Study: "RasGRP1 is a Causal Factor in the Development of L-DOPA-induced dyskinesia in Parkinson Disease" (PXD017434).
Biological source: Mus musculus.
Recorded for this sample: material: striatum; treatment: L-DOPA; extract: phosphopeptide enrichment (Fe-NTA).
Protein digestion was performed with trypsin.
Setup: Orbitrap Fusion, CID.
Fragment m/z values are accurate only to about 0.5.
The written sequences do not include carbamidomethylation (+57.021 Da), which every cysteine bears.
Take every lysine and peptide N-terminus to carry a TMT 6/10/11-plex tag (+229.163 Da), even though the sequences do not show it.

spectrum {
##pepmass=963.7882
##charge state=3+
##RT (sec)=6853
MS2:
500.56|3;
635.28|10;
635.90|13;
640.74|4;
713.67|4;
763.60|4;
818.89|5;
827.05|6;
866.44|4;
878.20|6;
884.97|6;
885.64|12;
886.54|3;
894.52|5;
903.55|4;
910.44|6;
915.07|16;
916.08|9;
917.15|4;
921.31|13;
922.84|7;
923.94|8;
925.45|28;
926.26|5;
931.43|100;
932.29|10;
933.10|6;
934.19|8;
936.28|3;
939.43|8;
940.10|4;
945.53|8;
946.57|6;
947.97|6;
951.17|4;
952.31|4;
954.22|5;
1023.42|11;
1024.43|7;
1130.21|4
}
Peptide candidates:
1) SLPAVFRPGDSS[Phospho]VEDGQSSEATTSR	0.50
2) SLPAVFRPGDS[Phospho]SVEDGQSSEATTSR	0.30
3) something unlisted	0.20
Ions assigned for the leading candidate:
| m/z | ion |
|---|---|
| 635.28 | b10(2+) |
| 713.67 | b12-H3PO4(2+) |
| 884.97 | b15-H3PO4(2+) |
| 931.43 | prec-H3PO4(3+) |
| 934.19 | b15(2+) |
| 945.53 | y18(2+) |
| 1023.42 | y10 |
| 1024.43 | y10 13C |